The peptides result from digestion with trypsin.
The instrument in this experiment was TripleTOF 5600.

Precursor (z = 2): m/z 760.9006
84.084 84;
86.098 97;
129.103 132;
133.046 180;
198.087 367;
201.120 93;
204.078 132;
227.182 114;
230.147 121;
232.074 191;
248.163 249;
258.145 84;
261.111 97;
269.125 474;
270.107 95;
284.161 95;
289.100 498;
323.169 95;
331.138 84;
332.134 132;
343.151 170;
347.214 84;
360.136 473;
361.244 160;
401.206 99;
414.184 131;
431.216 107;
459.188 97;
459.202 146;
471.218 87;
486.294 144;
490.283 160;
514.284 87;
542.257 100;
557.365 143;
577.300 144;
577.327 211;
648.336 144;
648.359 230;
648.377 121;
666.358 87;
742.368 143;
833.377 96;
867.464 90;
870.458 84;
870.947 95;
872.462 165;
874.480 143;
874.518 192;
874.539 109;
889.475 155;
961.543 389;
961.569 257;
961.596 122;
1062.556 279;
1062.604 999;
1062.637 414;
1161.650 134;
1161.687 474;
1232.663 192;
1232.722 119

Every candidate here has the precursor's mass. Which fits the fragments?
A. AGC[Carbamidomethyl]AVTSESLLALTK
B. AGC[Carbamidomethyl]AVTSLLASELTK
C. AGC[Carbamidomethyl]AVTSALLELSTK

Option B.

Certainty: confident
Peak assignments: imm(L/I) (86.098); y1-H2O (129.103); imm(C(cam)) (133.046); y2-H2O (230.147); int C[Carbamidomethyl]A (232.074); y2 (248.163); b3 (289.100); b4 (360.136); y3 (361.244); int LASE (401.206); int SELT (431.216); b5 (459.202); y4 (490.283); y5 (577.327); y6 (648.359); b8-H2O (742.368); y8 (874.518); y9 (961.569); y10 (1062.604); y11 (1161.687); y12 (1232.722)